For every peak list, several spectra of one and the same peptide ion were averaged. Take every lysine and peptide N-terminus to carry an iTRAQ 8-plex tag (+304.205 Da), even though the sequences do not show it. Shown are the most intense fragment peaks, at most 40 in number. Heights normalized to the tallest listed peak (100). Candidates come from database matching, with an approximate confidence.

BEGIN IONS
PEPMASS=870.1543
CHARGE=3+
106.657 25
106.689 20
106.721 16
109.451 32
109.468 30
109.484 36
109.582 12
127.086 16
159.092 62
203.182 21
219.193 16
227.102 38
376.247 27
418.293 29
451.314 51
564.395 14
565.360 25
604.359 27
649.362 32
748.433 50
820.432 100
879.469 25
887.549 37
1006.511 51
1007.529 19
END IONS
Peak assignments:
  159.09 immonium W
  227.10 int(EP)
  376.25 b1
  451.31 y1
  564.40 y2
  604.36 b3
  820.43 b5
  887.55 y5
  1006.51 b6
  1007.53 b6+i
Best hit: ALDSEWVQVIFEPPEIK (90%)
Modifications: only the fixed ones | Chemical formula: C108[13C]14H190N26[15N]2O34 | Calculated monoisotopic mass: 2607.4410 Da | Explained intensity: 52% | Protein match: Probable plastid-lipid-associated protein 8, chloroplastic (PAP8, Q941D3) | Position in protein: 181-197 | Organism: Arabidopsis thaliana | Residues the ladder does not order: L2-D3, S4-E5, V7-E12, P13-E15

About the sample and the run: This sample is of Arabidopsis thaliana origin. Frag. method: HCD.